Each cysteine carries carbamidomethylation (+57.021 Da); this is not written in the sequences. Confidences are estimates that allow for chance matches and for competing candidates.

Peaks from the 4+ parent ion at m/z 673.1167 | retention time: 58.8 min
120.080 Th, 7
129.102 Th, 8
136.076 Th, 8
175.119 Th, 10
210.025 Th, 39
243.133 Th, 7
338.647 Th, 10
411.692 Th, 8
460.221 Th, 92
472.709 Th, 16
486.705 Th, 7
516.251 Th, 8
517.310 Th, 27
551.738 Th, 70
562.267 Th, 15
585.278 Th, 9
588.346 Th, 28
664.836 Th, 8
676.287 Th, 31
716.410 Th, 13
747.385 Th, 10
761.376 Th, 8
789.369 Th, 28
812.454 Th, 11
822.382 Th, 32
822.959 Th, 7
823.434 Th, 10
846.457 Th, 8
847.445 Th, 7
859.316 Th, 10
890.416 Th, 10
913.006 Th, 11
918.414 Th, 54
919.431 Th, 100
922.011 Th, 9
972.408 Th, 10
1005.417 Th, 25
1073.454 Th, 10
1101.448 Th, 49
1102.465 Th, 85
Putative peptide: YSLPPHQKVPLPSLSPTMQAGTIAR
Est. probability: 90%
Modified residues: none
Calculated monoisotopic mass: 2688.4421 Da
Bonds covered: 6 of 24
Protein's organism: Mus musculus
Observed mass: 2688.438 Da
Termini: one end was not made by the enzyme
Order not fixed by the main ion series: Y1-S15, P16-T17, G21-A24
Assignments:
ion	m/z
imm Y	136.076
y1	175.119
y5	517.310
y6	588.346
y7	716.410
b15(2+)	822.959
y8	847.445
b17-H2O(2+)	913.006
b17(2+)	922.011

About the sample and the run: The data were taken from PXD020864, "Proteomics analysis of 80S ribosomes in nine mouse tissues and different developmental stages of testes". The sample was taken from Mus musculus. The sample: material: kidney; time: adult; extract: 80S ribosome (monosome) proteins. The digesting enzyme was trypsin. Instrument: Orbitrap Fusion Lumos, HCD.